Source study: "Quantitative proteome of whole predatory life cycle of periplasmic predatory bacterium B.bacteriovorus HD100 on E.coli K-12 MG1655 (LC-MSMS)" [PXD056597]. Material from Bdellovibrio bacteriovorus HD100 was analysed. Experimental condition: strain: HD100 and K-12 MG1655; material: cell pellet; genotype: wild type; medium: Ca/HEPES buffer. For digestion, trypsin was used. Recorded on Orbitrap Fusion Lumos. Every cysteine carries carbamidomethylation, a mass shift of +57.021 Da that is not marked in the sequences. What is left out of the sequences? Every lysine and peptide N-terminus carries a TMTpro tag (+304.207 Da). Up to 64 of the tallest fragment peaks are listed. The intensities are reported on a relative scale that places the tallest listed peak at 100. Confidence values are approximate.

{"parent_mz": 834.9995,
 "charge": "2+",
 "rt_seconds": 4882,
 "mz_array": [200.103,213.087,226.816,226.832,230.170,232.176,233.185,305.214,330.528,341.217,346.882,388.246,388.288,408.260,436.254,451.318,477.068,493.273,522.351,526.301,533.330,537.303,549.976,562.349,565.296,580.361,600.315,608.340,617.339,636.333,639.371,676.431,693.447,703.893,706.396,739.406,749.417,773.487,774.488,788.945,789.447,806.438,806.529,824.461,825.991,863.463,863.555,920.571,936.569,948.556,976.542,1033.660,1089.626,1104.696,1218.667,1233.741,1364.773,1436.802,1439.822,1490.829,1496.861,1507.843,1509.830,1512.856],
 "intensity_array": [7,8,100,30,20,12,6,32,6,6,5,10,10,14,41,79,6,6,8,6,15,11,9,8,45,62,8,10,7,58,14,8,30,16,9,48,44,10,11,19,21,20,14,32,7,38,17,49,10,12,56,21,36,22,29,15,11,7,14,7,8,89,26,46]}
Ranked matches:
1. MEALGGLIEK (confidence 0.99)
Modified residues: only the fixed ones
Chemical formula: C62[13C]14H131N13[15N]4O21S
Theoretical neutral mass: 1667.9777 Da
Precursor mass error: +4.0 ppm
Share of listed intensity explained: 52%
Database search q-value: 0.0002
Protein: Methyl-accepting transducer domain-containing protein (B9G79_17005, A0A1Z3NCH8)
Organism: Bdellovibrio bacteriovorus
Measured neutral mass: 1667.984 Da
Peak labels: 305.214: tag ion, 341.217: internal LGGL, 408.260: a1, 436.254: b1, 451.318: y1, 537.303: a2, 562.349: y2-H2O, 565.296: b2, 580.361: y2, 608.340: a3, 636.333: b3, 693.447: y3, 749.417: b4, 806.438: b5, 806.529: y4, 825.991: precursor-H2O++, 863.463: b6, 863.555: y5, 920.571: y6, 976.542: b7, 1033.660: y7, 1089.626: b8, 1104.696: y8, 1218.667: b9, 1233.741: y9